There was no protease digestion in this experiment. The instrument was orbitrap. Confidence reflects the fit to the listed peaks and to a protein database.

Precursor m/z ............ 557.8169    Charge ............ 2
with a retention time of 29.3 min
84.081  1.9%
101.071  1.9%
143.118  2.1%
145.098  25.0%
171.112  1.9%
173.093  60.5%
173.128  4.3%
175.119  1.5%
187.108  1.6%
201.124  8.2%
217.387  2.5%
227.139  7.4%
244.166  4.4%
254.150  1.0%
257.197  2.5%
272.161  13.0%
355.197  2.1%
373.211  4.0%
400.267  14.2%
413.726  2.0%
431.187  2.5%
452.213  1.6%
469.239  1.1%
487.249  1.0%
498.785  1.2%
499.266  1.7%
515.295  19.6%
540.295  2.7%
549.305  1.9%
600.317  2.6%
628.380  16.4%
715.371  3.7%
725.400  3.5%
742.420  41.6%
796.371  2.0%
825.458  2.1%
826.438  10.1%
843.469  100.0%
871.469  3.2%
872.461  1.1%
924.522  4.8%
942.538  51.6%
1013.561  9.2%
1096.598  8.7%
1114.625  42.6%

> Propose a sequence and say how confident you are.
1. TAVTNIDRPK [99%]

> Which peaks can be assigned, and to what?
* 84.081 = immonium K-NH3
* 143.118 = int. AV-CO
* 145.098 = a(2)
* 171.112 = int. AV
* 173.093 = b(2)
* 173.128 = int. VT-CO
* 201.124 = int. VT
* 227.139 = y(2)-NH3
* 244.166 = y(2)
* 254.150 = b(3)-H2O
* 272.161 = b(3)
* 355.197 = b(4)-H2O
* 373.211 = b(4)
* 400.267 = y(3)
* 413.726 = y(7)-NH3 2+
* 469.239 = b(5)-H2O
* 487.249 = b(5)
* 499.266 = int. NIDR
* 515.295 = y(4)
* 549.305 = p-NH3 2+
* 628.380 = y(5)
* 725.400 = y(6)-NH3
* 742.420 = y(6)
* 825.458 = y(7)-H2O
* 826.438 = y(7)-NH3
* 843.469 = y(7)
* 871.469 = b(8)
* 924.522 = y(8)-H2O
* 942.538 = y(8)
* 1114.625 = p

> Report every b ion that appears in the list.
b2, b3, b4, b5 and b8.

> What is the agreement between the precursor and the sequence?
Calc. m/z 557.8144, error +4.5 ppm.